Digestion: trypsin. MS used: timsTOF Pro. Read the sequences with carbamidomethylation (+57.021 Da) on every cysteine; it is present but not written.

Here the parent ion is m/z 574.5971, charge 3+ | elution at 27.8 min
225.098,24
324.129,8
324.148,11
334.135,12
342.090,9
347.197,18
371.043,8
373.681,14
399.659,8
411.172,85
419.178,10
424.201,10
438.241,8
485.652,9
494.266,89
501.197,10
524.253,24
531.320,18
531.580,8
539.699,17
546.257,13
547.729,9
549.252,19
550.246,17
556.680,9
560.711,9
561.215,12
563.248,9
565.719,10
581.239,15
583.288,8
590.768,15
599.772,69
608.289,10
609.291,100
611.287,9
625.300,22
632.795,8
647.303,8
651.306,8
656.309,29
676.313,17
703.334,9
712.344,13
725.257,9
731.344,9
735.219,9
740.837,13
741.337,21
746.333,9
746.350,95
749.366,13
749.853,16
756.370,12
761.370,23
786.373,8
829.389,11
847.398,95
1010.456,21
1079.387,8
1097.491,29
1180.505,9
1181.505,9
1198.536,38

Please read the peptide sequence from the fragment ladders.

The precursor m/z of 574.5971 at charge 3+ translates to a neutral mass of 1720.769 Da.

y ladder (C-terminus first), start = water + proton (19.018):
y(n) 347.197: +328.179 = a gap of unknown composition
y(n) 494.266: +147.069 = F
y(n) 609.291: +115.025 = D
y(n) 746.350: +137.059 = H
y(n) 847.398: +101.048 = T
y(n) 1010.456: +163.058 = Y
y(n) 1097.491: +87.035 = S
y(n) 1198.536: +101.045 = T
Last y ion to MH+: 523.24 = a gap of unknown composition

Take a proton (1.007) as the start and read the b series from the N-terminus:
b2 225.098: +224.091 = a gap that could be H + S
b3 411.172: +186.074 = W
b4 524.253: +113.081 = L/I
b5 625.300: +101.047 = T
b6 712.344: +87.044 = S

What the steps support is {224.091}WLTSYTHDF{328.179}; they leave the rest open. I and L are not distinguished.

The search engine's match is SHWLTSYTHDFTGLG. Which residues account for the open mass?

Gap 224.091 -> SH (224.091)
Gap 328.179 -> TGLG (328.175)
Whole peptide: calculated 1720.785 Da, measured 1720.769.

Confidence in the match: 99%
Assignments: 347.197 -> y4+, 494.266 -> y5+ +F, 609.291 -> y6+ +D, 746.350 -> y7+ +H, 373.681 -> y7++, 847.398 -> y8+ +T, 424.201 -> y8++, 1010.456 -> y9+ +Y, 1097.491 -> y10+ +S, 549.252 -> y10++, 1198.536 -> y11+ +T, 599.772 -> y11++, 656.309 -> y12++ +L, 749.366 -> y13++ +W, 225.098 -> b2+ +SH, 411.172 -> b3+ +W, 524.253 -> b4+ +L, 625.300 -> b5+ +T, 712.344 -> b6+ +S, 829.389 -> y8-H2O+, 1180.505 -> y11-H2O+, 590.768 -> y11-H2O++, 647.303 -> y12-H2O++, 324.148 -> HW internal, 1181.505 -> y11-H2O+ 13C